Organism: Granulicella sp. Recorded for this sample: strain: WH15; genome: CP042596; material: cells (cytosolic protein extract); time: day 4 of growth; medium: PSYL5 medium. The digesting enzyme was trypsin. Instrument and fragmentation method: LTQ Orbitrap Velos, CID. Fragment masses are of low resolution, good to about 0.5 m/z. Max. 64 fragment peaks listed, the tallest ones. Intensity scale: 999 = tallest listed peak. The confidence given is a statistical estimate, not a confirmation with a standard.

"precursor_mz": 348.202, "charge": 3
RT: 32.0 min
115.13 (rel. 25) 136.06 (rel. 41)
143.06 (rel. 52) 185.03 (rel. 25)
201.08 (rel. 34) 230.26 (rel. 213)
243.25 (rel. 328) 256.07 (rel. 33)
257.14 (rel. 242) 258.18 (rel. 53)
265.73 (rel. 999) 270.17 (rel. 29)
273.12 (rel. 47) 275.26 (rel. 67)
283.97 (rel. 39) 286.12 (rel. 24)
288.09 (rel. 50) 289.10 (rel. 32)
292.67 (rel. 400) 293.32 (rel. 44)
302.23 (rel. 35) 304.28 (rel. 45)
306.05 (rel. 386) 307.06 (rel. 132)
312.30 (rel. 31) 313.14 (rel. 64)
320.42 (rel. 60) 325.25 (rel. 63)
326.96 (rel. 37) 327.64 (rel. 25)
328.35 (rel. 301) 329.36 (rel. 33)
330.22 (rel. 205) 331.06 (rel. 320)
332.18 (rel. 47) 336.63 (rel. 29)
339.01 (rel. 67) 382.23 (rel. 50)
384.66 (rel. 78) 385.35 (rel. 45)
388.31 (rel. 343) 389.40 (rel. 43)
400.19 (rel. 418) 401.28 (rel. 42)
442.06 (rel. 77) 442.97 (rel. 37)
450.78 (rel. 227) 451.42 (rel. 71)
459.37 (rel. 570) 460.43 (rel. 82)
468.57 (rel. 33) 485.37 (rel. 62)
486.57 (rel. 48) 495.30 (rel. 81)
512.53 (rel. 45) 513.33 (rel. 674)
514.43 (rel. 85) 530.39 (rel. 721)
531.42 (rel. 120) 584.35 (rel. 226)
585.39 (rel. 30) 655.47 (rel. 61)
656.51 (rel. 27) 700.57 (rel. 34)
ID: AAAEGIAALQK - high, 99%
Formula: C45H79N13O15
Calculated mass: 1041.5819 Da
Source protein: Carbamoyl phosphate synthase large chain (carB, A0A7W7ZDL1)
Protein positions: 1065-1075
Order taken from the database: A3-E4, Q10-K11
Interpreted peaks:
m/z 275.26: y2
m/z 388.31: y3
m/z 459.37: y4
m/z 230.26: y4++
m/z 530.39: y5
m/z 265.73: y5++
m/z 700.57: y7
m/z 450.78: y9++
m/z 143.06: b2
m/z 400.19: b5
m/z 513.33: b6
m/z 584.35: b7
m/z 292.67: b7++
m/z 655.47: b8
m/z 328.35: b8++
m/z 325.25: b4-H2O
m/z 382.23: b5-H2O
m/z 495.30: b6-H2O
m/z 115.13: a2
m/z 257.14: b6++ or y2-H2O
m/z 389.40: y3 13C
m/z 401.28: b5 13C
m/z 460.43: y4 13C
m/z 514.43: b6 13C
m/z 531.42: y5 13C
m/z 585.39: b7 13C
m/z 656.51: b8 13C